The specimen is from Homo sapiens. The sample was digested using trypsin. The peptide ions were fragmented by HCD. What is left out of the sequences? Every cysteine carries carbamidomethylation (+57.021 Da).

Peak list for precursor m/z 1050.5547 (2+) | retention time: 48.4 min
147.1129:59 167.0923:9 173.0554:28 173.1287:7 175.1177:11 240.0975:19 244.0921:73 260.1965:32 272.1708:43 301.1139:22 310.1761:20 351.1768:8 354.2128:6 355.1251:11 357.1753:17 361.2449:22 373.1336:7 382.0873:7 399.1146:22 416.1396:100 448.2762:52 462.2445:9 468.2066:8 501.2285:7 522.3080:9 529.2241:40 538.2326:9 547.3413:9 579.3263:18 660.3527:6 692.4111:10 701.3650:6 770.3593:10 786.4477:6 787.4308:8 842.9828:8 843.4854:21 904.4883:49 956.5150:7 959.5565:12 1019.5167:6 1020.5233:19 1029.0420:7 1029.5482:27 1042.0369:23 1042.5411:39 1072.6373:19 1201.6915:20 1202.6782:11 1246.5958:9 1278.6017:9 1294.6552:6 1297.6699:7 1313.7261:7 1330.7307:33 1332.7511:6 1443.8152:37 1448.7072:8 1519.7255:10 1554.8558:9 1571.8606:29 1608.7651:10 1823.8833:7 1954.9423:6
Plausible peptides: {"[Carbamyl]-EQDLQLEELRQQVSTLK": "confident, 99%"}
Elemental formula: C88H150N26O33 | Theoretical neutral mass: 2099.0859 Da | From protein: General vesicular transport factor p115 (USO1, O60763) | Precursor neutral mass: 2099.095 Da | Order taken from the database: R10-Q12
Peak labels: 147.1129 -> y1 | 173.0554 -> b1 | 244.0921 -> int QD | 260.1965 -> y2 | 301.1139 -> b2 | 357.1753 -> int QDL | 361.2449 -> y3 | 399.1146 -> b3-NH3 | 416.1396 -> b3 | 448.2762 -> y4 | 501.2285 -> a4 | 529.2241 -> b4 | 547.3413 -> y5 | 770.3593 -> b6 | 786.4477 -> y13^2+ | 842.9828 -> y14^2+ | 959.5565 -> y8 | 1042.0369 -> precursor-NH3^2+ | 1042.5411 -> precursor-NH3^2+ iso1 | 1072.6373 -> y9 | 1201.6915 -> y10 | 1330.7307 -> y11 | 1443.8152 -> y12 | 1554.8558 -> y13-NH3 | 1571.8606 -> y13 | 1823.8833 -> b15-NH3